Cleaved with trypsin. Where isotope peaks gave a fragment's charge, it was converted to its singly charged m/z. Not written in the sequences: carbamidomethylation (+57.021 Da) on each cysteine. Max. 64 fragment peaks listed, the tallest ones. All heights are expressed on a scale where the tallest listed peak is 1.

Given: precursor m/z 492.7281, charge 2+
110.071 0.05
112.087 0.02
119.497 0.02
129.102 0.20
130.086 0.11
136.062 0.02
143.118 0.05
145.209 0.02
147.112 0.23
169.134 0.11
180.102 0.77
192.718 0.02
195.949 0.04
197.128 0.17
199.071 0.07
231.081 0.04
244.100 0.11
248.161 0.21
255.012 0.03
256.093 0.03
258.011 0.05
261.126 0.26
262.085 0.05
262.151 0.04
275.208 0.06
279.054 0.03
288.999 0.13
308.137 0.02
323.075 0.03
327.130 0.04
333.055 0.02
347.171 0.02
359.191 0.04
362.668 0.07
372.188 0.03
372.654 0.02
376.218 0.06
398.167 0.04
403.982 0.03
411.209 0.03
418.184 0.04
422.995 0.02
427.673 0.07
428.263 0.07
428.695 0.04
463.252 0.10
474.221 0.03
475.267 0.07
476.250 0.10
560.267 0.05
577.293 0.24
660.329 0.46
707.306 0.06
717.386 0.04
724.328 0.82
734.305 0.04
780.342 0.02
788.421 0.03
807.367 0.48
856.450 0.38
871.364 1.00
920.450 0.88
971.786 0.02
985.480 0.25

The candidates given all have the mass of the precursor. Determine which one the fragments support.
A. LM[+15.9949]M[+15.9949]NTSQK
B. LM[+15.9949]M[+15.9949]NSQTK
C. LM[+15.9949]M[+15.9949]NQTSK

LM[+15.9949]M[+15.9949]NSQTK (B). Matched b and y fragment ions: 7 for A, 9 for B and 7 for C.

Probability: 99%
Labelled peaks: 129.10: y1-H2O; 130.09: y1-NH3; 147.11: y1; 197.13: b2-CH4SO; 248.16: y2; 261.13: b2; 359.19: y3-NH3; 362.67: y6(2+); 376.22: y3; 427.67: y7-NH3(2+); 463.25: y4; 560.27: y5-NH3; 577.29: y5; 660.33: y6-CH4SO; 707.31: y6-NH3; 724.33: y6; 807.37: y7-CH4SO; 871.36: y7